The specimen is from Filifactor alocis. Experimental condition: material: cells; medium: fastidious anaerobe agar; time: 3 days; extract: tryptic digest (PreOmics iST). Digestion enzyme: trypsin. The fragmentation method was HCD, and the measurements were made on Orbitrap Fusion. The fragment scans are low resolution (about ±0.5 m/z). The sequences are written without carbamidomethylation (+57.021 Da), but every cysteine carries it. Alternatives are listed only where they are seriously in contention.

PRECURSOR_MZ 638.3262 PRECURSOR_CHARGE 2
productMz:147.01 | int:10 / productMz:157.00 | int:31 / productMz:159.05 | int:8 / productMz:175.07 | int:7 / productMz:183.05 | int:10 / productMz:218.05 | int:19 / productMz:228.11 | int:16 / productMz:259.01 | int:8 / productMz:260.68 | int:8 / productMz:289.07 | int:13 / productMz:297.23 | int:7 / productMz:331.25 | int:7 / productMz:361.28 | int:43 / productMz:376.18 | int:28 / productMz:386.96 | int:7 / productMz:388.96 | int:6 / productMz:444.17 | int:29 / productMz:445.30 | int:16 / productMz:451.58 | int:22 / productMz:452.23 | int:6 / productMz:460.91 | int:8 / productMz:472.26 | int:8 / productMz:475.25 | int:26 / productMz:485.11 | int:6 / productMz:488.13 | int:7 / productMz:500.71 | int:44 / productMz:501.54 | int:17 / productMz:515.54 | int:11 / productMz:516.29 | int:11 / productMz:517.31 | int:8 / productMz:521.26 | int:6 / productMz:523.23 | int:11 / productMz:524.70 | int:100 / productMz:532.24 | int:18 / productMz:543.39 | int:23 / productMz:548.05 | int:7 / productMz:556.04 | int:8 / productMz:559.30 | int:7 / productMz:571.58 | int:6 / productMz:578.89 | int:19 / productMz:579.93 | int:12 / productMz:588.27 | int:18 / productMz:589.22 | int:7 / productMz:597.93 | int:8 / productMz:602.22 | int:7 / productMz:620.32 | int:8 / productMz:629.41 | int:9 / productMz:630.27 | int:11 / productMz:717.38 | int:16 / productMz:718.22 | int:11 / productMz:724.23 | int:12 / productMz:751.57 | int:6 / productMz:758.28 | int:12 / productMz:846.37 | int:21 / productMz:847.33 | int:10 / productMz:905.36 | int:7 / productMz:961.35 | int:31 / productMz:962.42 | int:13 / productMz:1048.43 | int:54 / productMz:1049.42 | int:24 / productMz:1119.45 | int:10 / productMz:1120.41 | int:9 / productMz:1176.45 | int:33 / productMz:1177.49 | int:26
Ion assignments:
- y1, 147.01
- y2, 218.05
- y3, 289.07
- y4, 376.18
- y5, 475.25
- y6, 588.27
- y7, 717.38
- y8, 846.37
- y9, 961.35
- y10, 1048.43
- y10^2, 524.70
- y11, 1119.45
- y12, 1176.45
- b2, 157.00
- b3, 228.11
- b6, 559.30
- y9-18^2, 472.26
- parent-18^2, 629.41
- y6 M+1, 589.22
- y8 M+1, 847.33
- y9 M+1, 962.42
- y10 M+1, 1049.42
- y12 M+1, 1177.49
Top candidate: VGASDEEIVSAAK [99%]
PTMs: none
Chemical formula: C53H90N14O22
Precursor error: +1.9 ppm
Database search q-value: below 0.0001
Source protein: ABC transporter, ATP-binding protein (HMPREF0389_01651, D6GU61)
Residues: 448-460
Taxon: Filifactor alocis
Measured neutral mass: 1274.638 Da
Stretches of unproven order: none